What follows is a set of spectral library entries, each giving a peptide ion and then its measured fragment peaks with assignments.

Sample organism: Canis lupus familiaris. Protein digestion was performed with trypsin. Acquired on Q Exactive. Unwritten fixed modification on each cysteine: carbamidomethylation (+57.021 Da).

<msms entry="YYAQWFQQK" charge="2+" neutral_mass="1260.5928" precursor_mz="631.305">
<Mz>101.071 111.044 119.050 120.081 129.103 130.066 130.086 133.086 136.076 146.093 147.113 155.070 159.092 165.102 177.113 183.077 199.169 200.103 207.113 227.201 235.107 239.114 239.150 240.098 240.135 254.118 257.125 257.161 258.145 275.171 276.134 287.150 299.139 306.160 327.134 334.155 363.166 368.193 385.220 386.207 398.170 403.230 404.191 423.716 445.187 462.215 533.259 550.299 719.348 736.377 846.423 847.402 864.428 935.474 1098.520</Mz>
<i>5 2 4 6 6 1 2 10 100 1 3 1 5 1 2 2 16 7 2 31 1 1 1 1 1 2 2 4 5 4 4 2 41 2 9 3 2 2 6 7 2 4 1 1 2 4 2 8 1 6 1 2 2 8 2</i>
<assignment>"Q immonium" "" "" "F immonium" "y1-18" "" "y1-17" "" "Y immonium" "" "y1" "" "W immonium" "" "" "" "" "int AQ" "int YA-28" "" "int YA" "" "" "" "" "" "int QQ" "y2-18" "y2-17" "y2" "int FQ" "" "a2" "int WF-28" "b2" "int WF" "int YAQ" "" "y3-18" "y3-17" "b3" "y3" "int FQQ" "" "" "int QWF" "" "y4" "y5-17" "y5" "" "y6-17" "y6" "y7" ""</assignment>
</msms>
Conf.: 99%

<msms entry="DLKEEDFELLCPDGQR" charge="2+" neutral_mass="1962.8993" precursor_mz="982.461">
<Mz>110.071 120.081 126.056 129.102 136.077 138.055 147.113 175.119 201.124 204.086 272.171 360.199 468.248 486.256 555.250 572.275 607.055 730.309 732.304 845.384 880.909 958.464 1087.510 1234.570 1349.586 1478.634 1589.683 1607.667</Mz>
<i>9 14 4 100 5 16 5 24 19 5 5 54 5 15 6 26 5 6 25 21 6 19 18 23 16 20 7 20</i>
<assignment>"" "F immonium" "" "" "" "" "" "y1" "a2" "" "" "y3" "b4-18" "b4" "y5-17" "y5" "" "b6" "y6" "y7" "" "y8" "y9" "y10" "y11" "y12" "y13-18" "y13"</assignment>
</msms>
Conf.: 99%

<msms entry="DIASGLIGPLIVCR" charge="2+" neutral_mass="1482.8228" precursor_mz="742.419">
<Mz>109.102 110.072 111.044 113.060 120.081 129.103 131.070 133.086 136.076 137.060 141.066 143.118 147.113 155.070 155.081 158.092 159.076 159.091 171.113 173.128 175.096 175.119 177.112 183.113 183.150 198.087 199.169 201.123 211.144 216.099 226.155 227.201 229.118 233.125 239.149 244.165 258.145 268.166 269.186 283.175 284.159 286.139 287.148 297.181 300.155 301.187 311.171 313.113 318.123 323.207 324.227 327.166 329.182 331.124 331.171 335.149 339.168 353.255 355.161 368.219 371.229 373.171 375.201 379.221 381.247 387.187 397.243 398.202 399.229 414.272 416.211 417.190 419.227 424.253 426.198 434.217 442.265 444.209 455.249 480.318 486.252 511.285 512.273 529.299 539.282 547.302 557.291 566.365 614.312 757.440 797.430 814.460 927.544 973.580 1040.631 1041.619 1097.650 1184.683 1186.660 1255.720</Mz>
<i>1 3 4 4 9 4 3 39 8 4 1 4 1 4 2 2 4 1 3 1 1 12 10 3 2 7 4 57 2 4 3 100 37 1 1 3 7 4 4 3 1 4 1 5 15 8 1 3 4 4 2 1 9 2 1 6 5 4 7 5 3 5 1 1 3 1 2 2 2 1 2 1 1 1 15 10 3 11 3 1 1 3 2 7 6 5 12 5 1 28 4 89 43 1 6 3 16 15 3 9</i>
<assignment>"" "" "" "" "" "" "" "" "" "" "int AS-18" "int GL-28" "" "" "int GP" "y1-17" "int AS" "" "int GL" "" "" "y1" "" "" "int PL-28" "int ASG-18" "" "a2" "int PL" "int ASG" "" "" "b2" "" "" "" "int SGL" "int IGP" "" "" "" "" "" "" "b3" "" "" "" "y2-17" "" "int PLI" "" "int IASG" "" "" "y2" "" "" "" "" "int SGLI" "" "" "" "int LIGP" "b4" "" "" "" "" "a5" "y3-17" "" "" "b5-18" "y3" "" "b5" "" "" "" "" "" "a6" "b6-18" "y4" "b6" "" "" "y6" "y7-17" "y7" "y8" "" "y9" "" "y10" "y11" "" "y12"</assignment>
</msms>
Conf.: 99%

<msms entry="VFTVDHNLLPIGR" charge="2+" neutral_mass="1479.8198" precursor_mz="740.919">
<Mz>102.056 110.072 111.044 113.060 120.081 129.102 131.070 133.086 133.096 136.076 137.060 143.118 155.070 158.093 171.113 173.129 175.096 175.119 177.113 183.149 187.072 199.095 199.169 211.145 219.149 227.201 232.140 239.150 247.144 249.125 252.109 253.093 283.174 287.148 300.156 316.150 330.181 331.178 348.193 367.135 375.201 419.226 425.250 442.278 460.278 480.221 517.789 555.363 567.328 571.395 608.838 617.851 668.445 682.373 685.431 691.381 692.376 699.340 732.413 765.456 782.493 813.378 813.493 871.411 911.456 919.550 926.462 960.549 1017.583 1018.570 1034.578 1039.549 1133.651 1180.650 1234.699 1235.674</Mz>
<i>4 9 3 1 20 3 2 29 1 7 2 1 4 1 6 4 1 9 7 3 2 2 12 1 13 100 4 2 10 2 2 4 1 2 3 2 9 3 6 1 3 1 3 23 7 1 2 6 2 1 2 4 7 1 3 4 1 2 2 1 13 2 2 3 2 12 1 1 9 3 11 2 4 4 5 3</i>
<assignment>"" "H immonium" "" "" "F immonium" "" "" "" "" "" "" "int IG-28" "" "y1-17" "int IG" "" "" "y1" "" "int LP-28" "" "" "" "int LP" "a2" "" "y2" "" "b2" "int FT" "int HN" "int DH" "" "" "" "int TVD" "b3-18" "" "b3" "int DHN" "" "" "y4-17" "y4" "y8(2+)" "int DHNL" "y9(2+)" "y5" "y10(2+)" "" "y11-18(2+)" "y11(2+)" "y6" "y12-18(2+)" "" "y12(2+)" "" "b6" "precursor-17(2+)" "y7-17" "y7" "b7" "" "" "" "y8" "b8" "" "" "" "y9" "b9" "y10" "" "y11" ""</assignment>
</msms>
Conf.: 99%